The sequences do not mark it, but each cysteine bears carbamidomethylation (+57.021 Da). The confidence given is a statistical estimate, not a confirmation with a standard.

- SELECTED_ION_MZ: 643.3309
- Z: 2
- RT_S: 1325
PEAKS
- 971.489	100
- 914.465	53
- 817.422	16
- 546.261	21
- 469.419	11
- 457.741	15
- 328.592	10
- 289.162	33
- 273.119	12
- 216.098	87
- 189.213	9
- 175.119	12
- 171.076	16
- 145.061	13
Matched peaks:
ion	m/z
y1 +R	175.119
y2 +N	289.162
y5 +AAD	546.261
y8 +TGL	817.422
y9 +P	914.465
y9(2+)	457.741
y10 +G	971.489
b2 +SG	145.061
b3 +A	216.098
Proposed sequence: SGAVGPTGLAADNR
Certainty: 99%
Alternatives: none found
Mods: none; Chemical formula: C52H88N18O20; Monoisotopic mass: 1284.6422 Da; Precursor mass error: +3.9 ppm; Matched intensity: 86%; From protein: Subtilisin-like protease (OLEA9_A107347, A0A8S0TEQ9); Position in protein: 524-537

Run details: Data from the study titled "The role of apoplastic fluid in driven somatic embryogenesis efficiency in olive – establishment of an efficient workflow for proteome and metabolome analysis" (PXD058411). Source species: Olea europaea subsp. europaea. Sample details: strain: cultivar Galega vulgar, embryogenic line; material: conditioned culture medium (secretome). The digesting enzyme was trypsin. Instrument = Orbitrap Exploris 240.